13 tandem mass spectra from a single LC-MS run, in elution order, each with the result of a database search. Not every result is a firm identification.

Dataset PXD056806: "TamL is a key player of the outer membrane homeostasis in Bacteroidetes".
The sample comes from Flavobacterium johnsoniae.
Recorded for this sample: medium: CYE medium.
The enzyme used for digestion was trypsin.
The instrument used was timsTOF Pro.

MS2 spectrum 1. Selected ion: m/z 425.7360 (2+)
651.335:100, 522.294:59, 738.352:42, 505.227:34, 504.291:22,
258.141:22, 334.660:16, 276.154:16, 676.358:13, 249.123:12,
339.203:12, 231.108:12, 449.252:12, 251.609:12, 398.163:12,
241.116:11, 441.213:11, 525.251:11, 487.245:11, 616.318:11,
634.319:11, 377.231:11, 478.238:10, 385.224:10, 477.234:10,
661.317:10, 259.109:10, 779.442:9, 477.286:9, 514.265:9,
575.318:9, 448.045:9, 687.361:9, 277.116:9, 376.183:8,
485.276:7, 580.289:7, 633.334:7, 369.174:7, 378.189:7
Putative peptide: AKEFVEK (highly likely)
Explained peaks:
* 276.154 = y(2)
* 522.294 = y(4)
* 651.335 = y(5)
* 779.442 = y(6)
* 575.318 = b(5)
* 258.141 = y(2)-H2O
* 504.291 = y(4)-H2O
* 633.334 = y(5)-H2O
* 634.319 = y(5)-NH3
* 249.123 = internal EF-CO
* 259.109 = internal EF-H2O
* 277.116 = internal EF
* 505.227 = internal EFVE

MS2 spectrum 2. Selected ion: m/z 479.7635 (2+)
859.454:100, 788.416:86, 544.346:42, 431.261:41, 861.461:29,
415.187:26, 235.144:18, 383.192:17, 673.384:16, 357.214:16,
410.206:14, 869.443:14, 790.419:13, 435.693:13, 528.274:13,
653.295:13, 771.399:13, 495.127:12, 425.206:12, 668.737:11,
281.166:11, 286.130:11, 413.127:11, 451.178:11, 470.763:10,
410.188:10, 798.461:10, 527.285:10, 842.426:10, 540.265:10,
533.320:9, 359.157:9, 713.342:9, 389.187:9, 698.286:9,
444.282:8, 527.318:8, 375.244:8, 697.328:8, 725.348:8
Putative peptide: VADEIGQVK (almost certain)
Explained peaks:
* 431.261 = y(4)
* 544.346 = y(5)
* 673.384 = y(6)
* 788.416 = y(7)
* 859.454 = y(8)
* 415.187 = b(4)
* 528.274 = b(5)
* 713.342 = b(7)
* 357.214 = y(3)-NH3
* 527.318 = y(5)-NH3
* 771.399 = y(7)-NH3
* 842.426 = y(8)-NH3
* 470.763 = prec-H2O++

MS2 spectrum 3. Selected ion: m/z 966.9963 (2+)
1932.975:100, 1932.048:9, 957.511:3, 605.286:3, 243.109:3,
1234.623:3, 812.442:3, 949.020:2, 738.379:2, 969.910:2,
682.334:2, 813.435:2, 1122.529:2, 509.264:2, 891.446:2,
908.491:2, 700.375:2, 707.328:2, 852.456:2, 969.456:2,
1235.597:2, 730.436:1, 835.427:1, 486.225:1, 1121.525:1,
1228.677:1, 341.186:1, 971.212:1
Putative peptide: TEINQLIETGKTEEEAK (highly likely)
Explained peaks:
* 605.286 = y(5)
* 891.446 = y(8)
* 1121.525 = y(10)
* 1234.623 = y(11)
* 738.379 = y(13)++
* 812.442 = b(7)
* 682.334 = b(6)-NH3
* 1932.975 = prec

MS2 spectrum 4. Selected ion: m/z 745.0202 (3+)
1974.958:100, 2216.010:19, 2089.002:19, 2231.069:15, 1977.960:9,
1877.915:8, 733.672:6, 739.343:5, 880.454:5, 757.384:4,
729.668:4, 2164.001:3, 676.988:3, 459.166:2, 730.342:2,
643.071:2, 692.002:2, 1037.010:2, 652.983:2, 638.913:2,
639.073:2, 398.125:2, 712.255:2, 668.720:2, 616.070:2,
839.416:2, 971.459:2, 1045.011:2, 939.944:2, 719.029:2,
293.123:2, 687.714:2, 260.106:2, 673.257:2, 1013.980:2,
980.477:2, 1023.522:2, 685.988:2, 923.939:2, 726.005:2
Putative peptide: GSNPSNYNDYIKDYEGLRK (highly likely)
Explained peaks:
* 880.454 = y(7)
* 757.384 = y(12)++
* 1877.915 = y(15)
* 1974.958 = y(16)
* 2089.002 = y(17)
* 1045.011 = y(17)++
* 739.343 = prec-NH3+++

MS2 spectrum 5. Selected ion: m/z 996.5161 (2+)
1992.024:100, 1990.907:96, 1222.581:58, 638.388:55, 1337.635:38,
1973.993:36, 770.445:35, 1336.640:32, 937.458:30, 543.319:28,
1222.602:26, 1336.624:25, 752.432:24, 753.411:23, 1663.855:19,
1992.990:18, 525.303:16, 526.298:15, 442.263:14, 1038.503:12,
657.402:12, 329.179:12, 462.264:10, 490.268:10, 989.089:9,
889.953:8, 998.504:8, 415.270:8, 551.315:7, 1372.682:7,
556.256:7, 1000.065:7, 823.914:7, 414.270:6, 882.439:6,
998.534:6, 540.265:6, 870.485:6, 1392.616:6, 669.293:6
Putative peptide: TLNLTINPSTSSATETVSR (highly likely)
Explained peaks:
* 462.264 = y(4)
* 937.458 = y(9)
* 1038.503 = y(10)
* 1222.581 = y(12)
* 1336.640 = y(13)
* 1663.855 = y(16)
* 329.179 = b(3)
* 442.263 = b(4)
* 543.319 = b(5)
* 770.445 = b(7)
* 823.914 = y(16)-NH3++
* 525.303 = b(5)-H2O
* 638.388 = b(6)-H2O
* 752.432 = b(7)-H2O
* 753.411 = b(7)-NH3
* 414.270 = a(4)
* 1992.024 = prec
* 1337.635 = y(13) isotope

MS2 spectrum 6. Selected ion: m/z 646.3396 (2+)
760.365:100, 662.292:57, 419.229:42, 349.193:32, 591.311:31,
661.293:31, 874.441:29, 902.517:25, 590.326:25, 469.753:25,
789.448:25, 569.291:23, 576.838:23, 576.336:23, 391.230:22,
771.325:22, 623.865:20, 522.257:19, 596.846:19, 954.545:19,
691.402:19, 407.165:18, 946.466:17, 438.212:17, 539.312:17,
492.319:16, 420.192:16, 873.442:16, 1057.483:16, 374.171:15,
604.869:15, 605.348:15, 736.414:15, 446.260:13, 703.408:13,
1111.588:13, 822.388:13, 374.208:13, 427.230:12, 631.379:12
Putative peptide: SIFAIVNEQDR (highly likely)
Explained peaks:
* 661.293 = y(5)
* 760.365 = y(6)
* 873.442 = y(7)
* 419.229 = b(4)
* 631.379 = b(6)

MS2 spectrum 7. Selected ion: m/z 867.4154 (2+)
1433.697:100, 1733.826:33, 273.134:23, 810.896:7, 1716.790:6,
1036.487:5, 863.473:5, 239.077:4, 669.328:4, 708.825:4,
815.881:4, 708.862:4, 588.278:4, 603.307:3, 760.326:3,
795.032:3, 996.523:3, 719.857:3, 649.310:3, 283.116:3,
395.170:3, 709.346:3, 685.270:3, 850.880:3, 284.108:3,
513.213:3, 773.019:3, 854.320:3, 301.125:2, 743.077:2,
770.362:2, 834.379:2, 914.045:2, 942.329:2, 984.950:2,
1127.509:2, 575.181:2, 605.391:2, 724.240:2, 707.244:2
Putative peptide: NWPNNNMNGSFLVAR (about even)
Explained peaks:
* 863.473 = y(8)
* 1433.697 = y(13)
* 301.125 = b(2)
* 708.825 = y(13)-NH3++
* 283.116 = b(2)-H2O
* 284.108 = b(2)-NH3
* 854.320 = b(7)-NH3
* 273.134 = a(2)
* 1733.826 = prec
* 685.270 = internal PNNNMN

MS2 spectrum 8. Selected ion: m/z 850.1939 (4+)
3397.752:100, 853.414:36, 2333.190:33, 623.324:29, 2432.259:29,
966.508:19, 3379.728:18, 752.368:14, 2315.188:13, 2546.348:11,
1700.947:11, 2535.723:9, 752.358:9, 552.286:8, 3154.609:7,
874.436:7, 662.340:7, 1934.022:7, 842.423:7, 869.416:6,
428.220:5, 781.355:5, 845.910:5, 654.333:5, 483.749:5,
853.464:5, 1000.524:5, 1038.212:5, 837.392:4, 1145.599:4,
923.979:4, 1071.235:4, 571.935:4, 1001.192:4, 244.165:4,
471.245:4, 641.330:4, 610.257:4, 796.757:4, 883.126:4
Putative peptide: ATNLALDKQDGPTILVGHSWGGTVITEAGNHPK (highly likely)
Explained peaks:
* 244.165 = y(2)
* 552.286 = y(5)
* 623.324 = y(6)
* 752.368 = y(7)
* 853.414 = y(8)
* 966.508 = y(9)
* 483.749 = y(9)++
* 845.910 = y(16)++
* 874.436 = y(17)++
* 923.979 = y(18)++
* 2333.190 = b(23)
* 2432.259 = b(24)
* 3154.609 = b(31)
* 837.392 = y(16)-NH3++
* 654.333 = b(13)-H2O++
* 2315.188 = b(23)-H2O
* 3397.752 = prec

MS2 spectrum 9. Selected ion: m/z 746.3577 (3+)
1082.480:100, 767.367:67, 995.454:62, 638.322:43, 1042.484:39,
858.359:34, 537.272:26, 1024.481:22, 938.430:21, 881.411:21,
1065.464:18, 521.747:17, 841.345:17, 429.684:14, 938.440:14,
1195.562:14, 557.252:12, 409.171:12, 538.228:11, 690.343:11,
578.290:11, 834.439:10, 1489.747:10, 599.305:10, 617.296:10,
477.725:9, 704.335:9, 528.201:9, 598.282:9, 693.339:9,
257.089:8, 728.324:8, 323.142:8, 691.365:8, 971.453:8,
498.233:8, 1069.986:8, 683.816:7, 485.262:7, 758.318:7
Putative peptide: TGYSFSNTLAISGGNETTNFR (almost certain)
Explained peaks:
* 537.272 = y(4)
* 638.322 = y(5)
* 767.367 = y(6)
* 881.411 = y(7)
* 938.430 = y(8)
* 995.454 = y(9)
* 498.233 = y(9)++
* 1082.480 = y(10)
* 1195.562 = y(11)
* 598.282 = y(11)++
* 690.343 = y(13)++
* 409.171 = b(4)
* 858.359 = b(8)
* 971.453 = b(9)
* 1042.484 = b(10)
* 1065.464 = y(10)-NH3
* 538.228 = b(5)-H2O
* 841.345 = b(8)-NH3
* 1024.481 = b(10)-H2O

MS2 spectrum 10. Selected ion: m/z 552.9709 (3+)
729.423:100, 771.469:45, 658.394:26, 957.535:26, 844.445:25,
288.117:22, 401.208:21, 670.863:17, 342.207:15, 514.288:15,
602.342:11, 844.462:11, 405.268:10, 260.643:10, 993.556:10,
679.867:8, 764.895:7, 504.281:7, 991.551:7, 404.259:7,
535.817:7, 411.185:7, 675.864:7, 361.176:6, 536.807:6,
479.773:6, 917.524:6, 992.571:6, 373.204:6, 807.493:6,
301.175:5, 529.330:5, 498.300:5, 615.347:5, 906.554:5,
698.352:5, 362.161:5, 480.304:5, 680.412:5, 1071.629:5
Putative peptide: LWTDAIIDPLDTRK (highly likely)
Explained peaks:
* 404.259 = y(3)
* 729.423 = y(6)
* 844.445 = y(7)
* 957.535 = y(8)
* 535.817 = y(9)++
* 615.347 = y(5)-NH3
* 670.863 = y(12)-NH3++
* 288.117 = internal TDA

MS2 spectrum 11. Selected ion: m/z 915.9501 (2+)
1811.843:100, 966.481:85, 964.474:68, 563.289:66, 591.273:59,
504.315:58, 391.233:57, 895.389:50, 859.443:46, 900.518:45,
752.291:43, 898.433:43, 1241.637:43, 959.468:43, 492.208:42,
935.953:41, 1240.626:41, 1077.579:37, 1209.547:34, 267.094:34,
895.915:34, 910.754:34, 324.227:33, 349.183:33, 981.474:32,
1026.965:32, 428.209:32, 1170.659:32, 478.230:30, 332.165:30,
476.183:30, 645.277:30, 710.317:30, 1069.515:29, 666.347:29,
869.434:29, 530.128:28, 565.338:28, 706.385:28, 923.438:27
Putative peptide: DVVNYYLNSGSDIFPK (highly likely)
Explained peaks:
* 391.233 = y(3)
* 504.315 = y(4)
* 706.385 = y(6)
* 964.474 = y(9)
* 1240.626 = y(11)
* 428.209 = b(4)
* 591.273 = b(5)
* 981.474 = b(8)
* 478.230 = internal YLNS
* 1241.637 = y(11) isotope

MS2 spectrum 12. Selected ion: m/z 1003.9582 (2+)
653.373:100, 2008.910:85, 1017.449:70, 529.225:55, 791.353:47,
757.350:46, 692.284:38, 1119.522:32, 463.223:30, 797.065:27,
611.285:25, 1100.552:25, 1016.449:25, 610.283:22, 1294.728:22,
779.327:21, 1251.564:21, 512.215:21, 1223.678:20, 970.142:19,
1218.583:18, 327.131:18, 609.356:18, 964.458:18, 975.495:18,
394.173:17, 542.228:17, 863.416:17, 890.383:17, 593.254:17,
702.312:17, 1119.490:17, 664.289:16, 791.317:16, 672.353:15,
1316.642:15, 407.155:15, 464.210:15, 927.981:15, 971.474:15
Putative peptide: VDAGADYVVTQMFFDNSK (highly likely)
Explained peaks:
* 610.283 = y(5)
* 757.350 = y(6)
* 1016.449 = y(8)
* 529.225 = b(6)
* 692.284 = b(7)
* 791.353 = b(8)
* 1119.522 = b(11)
* 593.254 = y(5)-NH3
* 664.289 = a(7)
* 407.155 = internal GADY

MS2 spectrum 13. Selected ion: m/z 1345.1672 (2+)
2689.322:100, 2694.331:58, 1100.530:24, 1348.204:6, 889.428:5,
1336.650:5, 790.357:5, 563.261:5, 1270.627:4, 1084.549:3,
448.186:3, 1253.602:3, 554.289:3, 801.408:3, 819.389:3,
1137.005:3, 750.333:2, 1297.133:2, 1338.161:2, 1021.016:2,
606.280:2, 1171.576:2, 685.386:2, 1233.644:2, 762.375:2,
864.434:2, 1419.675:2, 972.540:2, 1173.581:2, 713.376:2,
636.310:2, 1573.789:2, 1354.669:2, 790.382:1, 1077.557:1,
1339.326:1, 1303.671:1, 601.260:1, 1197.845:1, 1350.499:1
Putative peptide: VAALEASASGLNWTFAPNVDISNDAR (highly likely)
Explained peaks:
* 790.357 = y(7)
* 889.428 = y(8)
* 1100.530 = y(10)
* 1171.576 = y(11)
* 1419.675 = y(13)
* 713.376 = b(8)
* 1084.549 = b(12)
* 1270.627 = b(13)
* 1253.602 = b(13)-NH3
* 1354.669 = b(14)-NH3
* 1336.650 = prec-NH3++